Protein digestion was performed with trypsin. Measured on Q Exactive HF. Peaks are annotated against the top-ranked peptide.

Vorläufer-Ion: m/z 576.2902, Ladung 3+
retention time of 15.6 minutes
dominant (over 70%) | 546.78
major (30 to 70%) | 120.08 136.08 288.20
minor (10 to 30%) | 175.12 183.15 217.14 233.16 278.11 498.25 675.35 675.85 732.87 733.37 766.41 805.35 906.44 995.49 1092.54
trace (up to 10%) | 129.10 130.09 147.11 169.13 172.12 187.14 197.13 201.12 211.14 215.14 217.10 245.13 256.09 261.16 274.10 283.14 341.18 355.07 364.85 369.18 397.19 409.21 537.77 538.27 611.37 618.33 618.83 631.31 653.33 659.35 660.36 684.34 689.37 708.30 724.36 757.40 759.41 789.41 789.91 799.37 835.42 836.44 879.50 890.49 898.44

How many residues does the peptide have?
16 residues in total.

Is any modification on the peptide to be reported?
No modification to report.

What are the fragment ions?
| m/z | ion |
|---|---|
| 120.08 | F immonium |
| 136.08 | Y immonium |
| 169.13 | internal PV-CO |
| 175.12 | y1 |
| 183.15 | internal PL-CO |
| 197.13 | internal PV |
| 211.14 | internal PL |
| 245.13 | internal FP |
| 278.11 | b3 |
| 288.20 | y2 |
| 409.21 | internal PPVD |
| 498.25 | y9++ |
| 537.77 | y10-H2O++ |
| 538.27 | y14+++ |
| 546.78 | y10++ |
| 684.34 | y6 |
| 799.37 | y7 |
| 835.42 | y15++ |
| 898.44 | y8 |
| 995.49 | y9 |
| 1092.54 | y10 |

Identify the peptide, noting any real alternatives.
1) GGYFPLPPVDSGHDIR (confidence 99%)